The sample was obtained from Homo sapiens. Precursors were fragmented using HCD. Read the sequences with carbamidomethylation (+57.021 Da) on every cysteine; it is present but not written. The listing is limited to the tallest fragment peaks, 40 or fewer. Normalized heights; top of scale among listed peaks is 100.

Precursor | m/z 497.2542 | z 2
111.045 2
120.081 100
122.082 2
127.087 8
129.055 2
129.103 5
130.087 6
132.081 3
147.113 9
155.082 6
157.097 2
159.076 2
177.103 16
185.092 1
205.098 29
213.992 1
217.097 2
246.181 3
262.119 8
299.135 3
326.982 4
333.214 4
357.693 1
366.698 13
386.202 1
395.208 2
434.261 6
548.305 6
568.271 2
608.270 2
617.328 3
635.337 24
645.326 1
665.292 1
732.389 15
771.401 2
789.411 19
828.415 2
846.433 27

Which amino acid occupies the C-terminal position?
K, that is, lysine.

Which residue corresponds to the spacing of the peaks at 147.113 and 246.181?
Here the gap is 99.068, a match for valine (V) with its residue mass of 99.068.

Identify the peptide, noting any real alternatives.
FGGPSNTSVK (0.99)

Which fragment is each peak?
120.08,Imm-F
127.09,int. GP-CO
129.10,y1-H2O
130.09,y1-NH3
147.11,y1
155.08,int. GP
157.10,int. PS-CO
177.10,a2
185.09,int. PS
205.10,b2
246.18,y2
262.12,b3
299.14,int. PSN
333.21,y3
357.69,y7-H2O(2+)
366.70,y7(2+)
386.20,y8-H2O(2+)
395.21,y8(2+)
434.26,y4
548.31,y5
617.33,y6-H2O
635.34,y6
732.39,y7
771.40,y8-H2O
789.41,y8
828.42,y9-H2O
846.43,y9

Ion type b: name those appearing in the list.
b2 and b3.

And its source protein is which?
DNA polymerase epsilon subunit 2 (POLE2, P56282), residues 261 to 270.